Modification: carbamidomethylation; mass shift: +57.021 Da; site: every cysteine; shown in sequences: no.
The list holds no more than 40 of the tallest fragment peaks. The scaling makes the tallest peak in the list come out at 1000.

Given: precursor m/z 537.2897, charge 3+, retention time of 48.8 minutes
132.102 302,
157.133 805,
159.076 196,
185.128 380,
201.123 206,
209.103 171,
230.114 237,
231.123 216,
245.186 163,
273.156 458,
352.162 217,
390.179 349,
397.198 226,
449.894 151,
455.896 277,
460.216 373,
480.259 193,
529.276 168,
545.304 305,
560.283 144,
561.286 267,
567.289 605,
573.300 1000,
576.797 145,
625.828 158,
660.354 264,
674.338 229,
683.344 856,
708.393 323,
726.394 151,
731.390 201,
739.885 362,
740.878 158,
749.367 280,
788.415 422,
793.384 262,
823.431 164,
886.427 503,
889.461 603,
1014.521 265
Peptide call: SDRTIPTDKHVDLL
Reliability: 0.99
Precursor error: +0.1 ppm
Fragment annotation: y1 132.102 | y2 245.186 | HVD internal 352.162 | b4 460.216 | DKHV internal 480.259 | a5 545.304 | b10-H2O++ 567.289 | b5 573.300 | b11++ 625.828 | b12-H2O++ 674.338 | b12++ 683.344 | b13++ 739.885 | b8 886.427 | b9 1014.521

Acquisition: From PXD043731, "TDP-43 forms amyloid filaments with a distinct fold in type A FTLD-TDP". Species: Homo sapiens. Digestion enzyme: chymotrypsin. The spectra come from Orbitrap Eclipse, and fragmentation was by HCD.